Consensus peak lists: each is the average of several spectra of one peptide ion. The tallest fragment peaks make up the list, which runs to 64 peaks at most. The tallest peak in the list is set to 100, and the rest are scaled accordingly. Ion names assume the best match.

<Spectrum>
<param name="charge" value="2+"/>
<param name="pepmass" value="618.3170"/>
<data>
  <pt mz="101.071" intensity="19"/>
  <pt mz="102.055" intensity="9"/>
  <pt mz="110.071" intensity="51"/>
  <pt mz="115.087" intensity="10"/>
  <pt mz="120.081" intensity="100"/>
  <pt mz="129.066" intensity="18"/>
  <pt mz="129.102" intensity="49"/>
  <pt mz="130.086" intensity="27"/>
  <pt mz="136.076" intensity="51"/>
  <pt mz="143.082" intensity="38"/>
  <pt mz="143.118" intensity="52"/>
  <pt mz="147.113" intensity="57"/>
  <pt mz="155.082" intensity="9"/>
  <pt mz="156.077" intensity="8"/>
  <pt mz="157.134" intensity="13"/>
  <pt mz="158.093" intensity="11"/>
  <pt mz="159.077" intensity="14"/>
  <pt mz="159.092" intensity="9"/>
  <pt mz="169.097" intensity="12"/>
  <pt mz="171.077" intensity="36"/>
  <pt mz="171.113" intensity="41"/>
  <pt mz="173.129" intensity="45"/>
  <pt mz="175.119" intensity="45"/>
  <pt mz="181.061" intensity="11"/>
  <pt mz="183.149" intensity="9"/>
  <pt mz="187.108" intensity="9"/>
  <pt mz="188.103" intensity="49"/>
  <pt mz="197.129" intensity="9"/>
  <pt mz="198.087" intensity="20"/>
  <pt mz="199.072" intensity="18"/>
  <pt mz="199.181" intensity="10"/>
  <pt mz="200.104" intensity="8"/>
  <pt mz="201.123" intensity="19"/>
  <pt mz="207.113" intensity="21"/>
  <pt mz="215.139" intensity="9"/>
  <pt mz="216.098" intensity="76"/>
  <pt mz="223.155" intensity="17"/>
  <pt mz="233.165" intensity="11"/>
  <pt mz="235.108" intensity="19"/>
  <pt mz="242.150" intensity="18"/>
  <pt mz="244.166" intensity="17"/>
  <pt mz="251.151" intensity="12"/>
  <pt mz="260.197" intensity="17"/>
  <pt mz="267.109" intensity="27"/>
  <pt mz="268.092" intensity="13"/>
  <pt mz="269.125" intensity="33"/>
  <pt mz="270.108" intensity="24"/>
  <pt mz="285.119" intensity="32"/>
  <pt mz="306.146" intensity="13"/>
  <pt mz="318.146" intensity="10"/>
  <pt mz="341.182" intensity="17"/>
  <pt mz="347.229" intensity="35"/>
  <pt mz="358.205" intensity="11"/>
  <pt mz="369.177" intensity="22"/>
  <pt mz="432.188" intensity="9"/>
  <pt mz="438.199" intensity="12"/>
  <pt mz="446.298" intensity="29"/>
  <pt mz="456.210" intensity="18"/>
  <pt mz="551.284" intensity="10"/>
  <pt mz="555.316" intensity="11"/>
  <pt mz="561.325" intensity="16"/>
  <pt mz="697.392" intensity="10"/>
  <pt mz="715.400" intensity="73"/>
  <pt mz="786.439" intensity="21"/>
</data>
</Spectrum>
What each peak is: 120.081 [immonium F], 129.102 [y1-H2O], 130.086 [y1-NH3], 147.113 [y1], 188.103 [a2], 198.087 [b2-H2O], 199.072 [b2-NH3], 216.098 [b2], 260.197 [y2], 270.108 [internal PGN(deam)], 285.119 [b3-H2O], 306.146 [internal SFA], 347.229 [y3], 358.205 [y7^2], 369.177 [internal PGN(deam)V], 432.188 [b4-H2O], 446.298 [y4], 456.210 [internal PGN(deam)VS], 561.325 [y5], 697.392 [y7-H2O], 715.400 [y7], 786.439 [y8]
Top candidate: NTSFAPGN(deam)VSIK
Match confidence: secure
Elemental formula: C54H86N14O19 | Calculated monoisotopic mass: 1234.6194 Da | Source protein: Acetyl-coenzyme A synthetase (acs, P27550) | Organism: Escherichia coli | Order not shown by the fragments: N1-T2, S3-F4, P6-G7

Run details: Organism of origin: Escherichia coli. The fragmentation method was HCD.